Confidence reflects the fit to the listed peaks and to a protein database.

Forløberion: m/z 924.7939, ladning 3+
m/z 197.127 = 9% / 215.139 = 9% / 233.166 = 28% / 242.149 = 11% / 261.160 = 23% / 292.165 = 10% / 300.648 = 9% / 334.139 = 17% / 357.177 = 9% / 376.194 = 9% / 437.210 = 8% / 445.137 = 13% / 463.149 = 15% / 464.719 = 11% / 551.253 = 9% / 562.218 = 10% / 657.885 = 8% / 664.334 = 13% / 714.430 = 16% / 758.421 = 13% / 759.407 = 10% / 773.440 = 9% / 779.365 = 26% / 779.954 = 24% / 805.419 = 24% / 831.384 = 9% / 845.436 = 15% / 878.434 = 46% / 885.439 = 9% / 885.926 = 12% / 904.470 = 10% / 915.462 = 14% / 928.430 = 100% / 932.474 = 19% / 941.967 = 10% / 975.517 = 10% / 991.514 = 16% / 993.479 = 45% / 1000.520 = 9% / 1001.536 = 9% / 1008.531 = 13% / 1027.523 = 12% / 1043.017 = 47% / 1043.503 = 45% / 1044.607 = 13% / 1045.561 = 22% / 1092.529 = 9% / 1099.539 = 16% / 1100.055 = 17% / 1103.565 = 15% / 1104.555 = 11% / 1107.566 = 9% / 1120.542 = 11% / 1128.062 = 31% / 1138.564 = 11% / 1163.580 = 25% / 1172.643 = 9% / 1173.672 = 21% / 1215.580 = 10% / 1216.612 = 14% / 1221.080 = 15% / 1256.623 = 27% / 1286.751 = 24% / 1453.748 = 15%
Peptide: LFADAGLVCITSFISPYTQDRNNAR
Probability correct: 90%
Alternative assignments: none in contention
Theoretical neutral mass: 2771.3701 Da
Precursor mass error: -3.7 ppm
Backbone bonds with an ion: 11 of 24
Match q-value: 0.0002
Taxon: Homo sapiens
Neutral mass: 2771.360 Da
Fragment ions: 233.17 = a2+ | 242.15 = internal AGL | 261.16 = b2+ | 334.14 = internal FAD | 357.18 = internal DAGL | 437.21 = y7++ | 885.44 = y15++ | 941.97 = y16++ | 993.48 = y17++ | 1043.02 = y18++ | 1099.54 = y19++ | 1104.56 = b11+ | 1128.06 = y20++ | 1163.58 = y21++ | 1221.08 = y22++ | 1256.62 = y23++

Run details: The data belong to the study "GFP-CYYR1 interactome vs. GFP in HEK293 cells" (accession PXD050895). Species: Homo sapiens. Sample conditions: strain: HEK293; material: cell lysate; extract: GFP-Trap affinity pull-down. The sample was digested using trypsin. The measurements used Q Exactive HF-X as the mass spectrometer and HCD for fragmentation.